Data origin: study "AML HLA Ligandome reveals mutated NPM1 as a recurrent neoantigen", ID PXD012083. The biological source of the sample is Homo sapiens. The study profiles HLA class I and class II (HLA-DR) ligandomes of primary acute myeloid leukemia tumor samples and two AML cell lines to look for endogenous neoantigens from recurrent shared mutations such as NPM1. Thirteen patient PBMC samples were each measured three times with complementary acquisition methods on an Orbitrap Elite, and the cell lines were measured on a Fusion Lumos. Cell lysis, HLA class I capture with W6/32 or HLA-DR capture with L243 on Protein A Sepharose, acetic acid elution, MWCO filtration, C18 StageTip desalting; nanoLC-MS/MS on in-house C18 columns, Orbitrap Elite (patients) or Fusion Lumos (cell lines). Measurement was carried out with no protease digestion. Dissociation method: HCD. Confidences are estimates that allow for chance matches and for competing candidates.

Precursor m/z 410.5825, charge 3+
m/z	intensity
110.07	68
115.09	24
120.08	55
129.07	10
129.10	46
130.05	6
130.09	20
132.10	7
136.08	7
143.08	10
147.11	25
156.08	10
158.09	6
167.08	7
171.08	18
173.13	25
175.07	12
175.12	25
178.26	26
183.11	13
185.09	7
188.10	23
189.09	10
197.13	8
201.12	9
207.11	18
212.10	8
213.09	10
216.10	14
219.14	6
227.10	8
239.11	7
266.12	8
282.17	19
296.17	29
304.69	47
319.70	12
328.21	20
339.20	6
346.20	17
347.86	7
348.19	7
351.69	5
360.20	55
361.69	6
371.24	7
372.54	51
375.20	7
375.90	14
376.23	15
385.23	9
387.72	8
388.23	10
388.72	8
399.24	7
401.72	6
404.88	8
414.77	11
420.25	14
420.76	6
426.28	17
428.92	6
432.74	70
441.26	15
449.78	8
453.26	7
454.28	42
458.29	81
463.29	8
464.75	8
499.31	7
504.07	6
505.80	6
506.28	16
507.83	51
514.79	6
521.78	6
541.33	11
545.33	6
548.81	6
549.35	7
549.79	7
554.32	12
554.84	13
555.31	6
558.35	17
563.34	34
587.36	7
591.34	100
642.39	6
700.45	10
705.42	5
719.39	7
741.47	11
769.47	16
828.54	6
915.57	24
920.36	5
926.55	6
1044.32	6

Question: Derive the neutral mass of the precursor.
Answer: Computed: 1228.726 Da. Method: (m/z − 1.00728) × 3.

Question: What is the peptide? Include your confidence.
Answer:
1) NTVSKIRGQVK - very high, 99%

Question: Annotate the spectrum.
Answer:
129.10: y1-H2O
130.09: y1-NH3
147.11: y1
188.10: a2
216.10: b2
414.77: y7^2
449.78: y8-NH3^2
458.29: y8^2
499.31: y9-NH3^2
507.83: y9^2
549.35: y10-H2O^2
558.35: y10^2
587.36: y5
700.45: y6
828.54: y7
915.57: y8

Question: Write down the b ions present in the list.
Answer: b2.

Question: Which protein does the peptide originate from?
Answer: Endophilin-A2 (SH3GL1, Q99961), residues 72 to 82; number of other genes with the same peptide: 1.